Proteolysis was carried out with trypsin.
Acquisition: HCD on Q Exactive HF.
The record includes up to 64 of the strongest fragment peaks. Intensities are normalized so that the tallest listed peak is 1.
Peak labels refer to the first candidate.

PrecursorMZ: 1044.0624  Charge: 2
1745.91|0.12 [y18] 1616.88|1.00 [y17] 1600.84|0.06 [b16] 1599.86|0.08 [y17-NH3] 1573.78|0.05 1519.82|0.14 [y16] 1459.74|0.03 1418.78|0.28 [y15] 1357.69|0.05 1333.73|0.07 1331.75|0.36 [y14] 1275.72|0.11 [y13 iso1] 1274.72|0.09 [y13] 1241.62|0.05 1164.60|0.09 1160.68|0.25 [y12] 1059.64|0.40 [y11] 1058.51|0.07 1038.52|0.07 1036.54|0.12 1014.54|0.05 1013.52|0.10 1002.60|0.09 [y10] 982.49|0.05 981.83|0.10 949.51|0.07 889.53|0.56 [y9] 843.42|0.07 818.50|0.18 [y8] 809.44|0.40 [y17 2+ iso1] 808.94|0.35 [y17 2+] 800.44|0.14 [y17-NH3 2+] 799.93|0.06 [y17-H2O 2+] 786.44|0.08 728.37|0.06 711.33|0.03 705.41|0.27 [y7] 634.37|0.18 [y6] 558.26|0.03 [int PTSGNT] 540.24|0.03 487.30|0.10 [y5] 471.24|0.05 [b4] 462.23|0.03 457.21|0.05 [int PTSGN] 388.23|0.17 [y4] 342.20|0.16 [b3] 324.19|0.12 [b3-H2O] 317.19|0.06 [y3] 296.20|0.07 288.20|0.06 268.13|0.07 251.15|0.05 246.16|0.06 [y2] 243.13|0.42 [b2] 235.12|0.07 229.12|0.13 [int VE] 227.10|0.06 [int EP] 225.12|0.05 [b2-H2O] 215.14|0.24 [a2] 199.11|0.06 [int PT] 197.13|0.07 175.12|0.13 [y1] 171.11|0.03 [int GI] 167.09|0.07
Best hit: ELVEPTSGNTGIALAFVAAAR
Match confidence: very high, 99%
Modifications: none; Chemical formula: C92H151N25O30; Precursor mass error: +2.1 ppm; Matched intensity: 80%; Bonds covered: 19 of 20; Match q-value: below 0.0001; Neutral mass: 2086.110 Da; Stretches of unproven order: E1-L2